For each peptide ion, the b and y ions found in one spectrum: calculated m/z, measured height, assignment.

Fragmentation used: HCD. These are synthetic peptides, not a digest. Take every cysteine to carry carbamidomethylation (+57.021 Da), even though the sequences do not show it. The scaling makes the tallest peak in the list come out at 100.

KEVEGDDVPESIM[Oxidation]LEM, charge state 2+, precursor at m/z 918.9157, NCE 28
150.058=4 = y1
279.101=7 = y2
357.213=11 = b3
392.185=16 = y3
539.220=13 = y4
723.327=29 = b13²⁺
773.331=17 = b7
779.869=9 = b14²⁺
844.390=12 = b15²⁺
872.400=100 = b8
965.432=55 = y8
1185.527=10 = b11
1298.611=17 = b12
1445.646=11 = b13

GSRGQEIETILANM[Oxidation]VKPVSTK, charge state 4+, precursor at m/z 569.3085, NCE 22
147.113=1 = y1
308.146=3 = b6²⁺
364.688=6 = b7²⁺
401.897=3 = y11³⁺
429.209=25 = b8²⁺
439.592=9 = y12³⁺
473.274=9 = y13³⁺
479.733=23 = b9²⁺
510.281=9 = y9²⁺
516.289=3 = y14³⁺
536.275=14 = b10²⁺
545.800=37 = y10²⁺
592.817=5 = b11²⁺
602.342=100 = y11²⁺
615.284=9 = b6
658.884=26 = y12²⁺
709.408=44 = y13²⁺
710.040=3 = b20³⁺
728.369=11 = b7
773.929=10 = y14²⁺
857.411=8 = b8
958.459=7 = b9
1071.543=2 = b10

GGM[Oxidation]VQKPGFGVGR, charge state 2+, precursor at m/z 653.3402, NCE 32
175.119=3 = y1
232.140=3 = y2
262.086=26 = b3
331.209=1 = y3
345.190=1 = y7²⁺
361.154=10 = b4
388.230=4 = y4
409.238=2 = y8²⁺
473.267=3 = y9²⁺
489.213=6 = b5
522.801=3 = y10²⁺
535.299=2 = y5
592.320=4 = y6
596.319=3 = y11²⁺
617.308=1 = b6
624.830=2 = y12²⁺
689.373=100 = y7
817.468=26 = y8
945.526=19 = y9
1044.595=7 = y10

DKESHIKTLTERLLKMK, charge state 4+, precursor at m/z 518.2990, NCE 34
147.113=100 = y1
244.129=21 = b2
278.153=28 = y2
299.135=14 = b5²⁺
373.172=8 = b3
419.725=11 = b7²⁺
517.954=33 = b13³⁺
537.664=17 = y13³⁺
566.350=10 = y9²⁺
566.675=29 = y14³⁺
597.263=34 = b5
598.348=28 = b15³⁺
609.689=84 = y15³⁺
616.873=65 = y10²⁺
680.921=58 = y11²⁺
710.347=13 = b6
737.463=26 = y12²⁺

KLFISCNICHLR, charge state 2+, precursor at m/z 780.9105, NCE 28
175.119=23 = y1
242.186=7 = b2
389.255=11 = b3
425.262=12 = y3
502.339=23 = b4
530.245=10 = y8²⁺
585.293=22 = y4
586.787=6 = y9²⁺
660.321=65 = y10²⁺
716.863=31 = y11²⁺
812.420=9 = y6
972.450=24 = y7
976.528=9 = b8
1059.482=100 = y8
1172.566=47 = y9
1319.635=45 = y10
1386.702=7 = b11
1432.719=10 = y11

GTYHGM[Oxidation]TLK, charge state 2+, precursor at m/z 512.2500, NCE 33
147.113=100 = y1
159.076=16 = b2
260.197=23 = y2
351.684=63 = y6²⁺
433.215=48 = y7²⁺
459.199=21 = b4
483.739=10 = y8²⁺
565.301=72 = y5
702.360=72 = y6
764.303=41 = b7
865.424=20 = y7
877.387=13 = b8

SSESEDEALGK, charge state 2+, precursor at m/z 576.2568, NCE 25
147.113=7 = y1
175.071=48 = b2
204.134=45 = y2
304.114=17 = b3
317.218=16 = y3
388.255=15 = y4
391.146=10 = b4
424.703=2 = y8²⁺
489.225=18 = y9²⁺
517.298=9 = y5
520.189=3 = b5
532.741=14 = y10²⁺
632.325=31 = y6
635.216=2 = b6
761.368=32 = y7
835.295=4 = b8
848.400=100 = y8
948.379=7 = b9
977.442=52 = y9
1064.474=3 = y10